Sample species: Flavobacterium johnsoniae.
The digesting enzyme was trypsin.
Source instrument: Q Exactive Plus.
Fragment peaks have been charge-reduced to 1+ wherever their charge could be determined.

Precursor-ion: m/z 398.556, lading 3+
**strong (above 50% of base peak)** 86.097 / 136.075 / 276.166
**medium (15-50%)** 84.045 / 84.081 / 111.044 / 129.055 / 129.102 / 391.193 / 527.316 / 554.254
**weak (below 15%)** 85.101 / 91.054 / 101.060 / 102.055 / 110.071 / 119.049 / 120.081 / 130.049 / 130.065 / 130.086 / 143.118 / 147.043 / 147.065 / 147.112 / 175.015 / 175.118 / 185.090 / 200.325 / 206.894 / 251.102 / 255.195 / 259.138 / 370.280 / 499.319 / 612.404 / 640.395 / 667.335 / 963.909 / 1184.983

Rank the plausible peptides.
KLGVELYDTR
Probability: 99%
Lower-ranked matches: nothing close

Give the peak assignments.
{"immonium E-H2O": 84.05, "immonium K-NH3": 84.08, "immonium L/I": 86.10, "immonium E": 102.06, "immonium Y": 136.08, "y1": 175.12, "y2-NH3": 259.14, "y2": 276.17, "y3": 391.19, "a5": 499.32, "b5": 527.32, "y4": 554.25, "a6": 612.40, "b6": 640.40, "y5": 667.34}

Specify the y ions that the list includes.
y1, y2, y3, y4 and y5.

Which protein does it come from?
DUF4403 family protein (SAMN05444388_101247, A0A1M5G568), residues 122 to 131 (shared; other genes: 1).

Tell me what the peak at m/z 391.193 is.
Identity of m/z 391.193: y3 - the last 3 residues (DTR), charge 1+.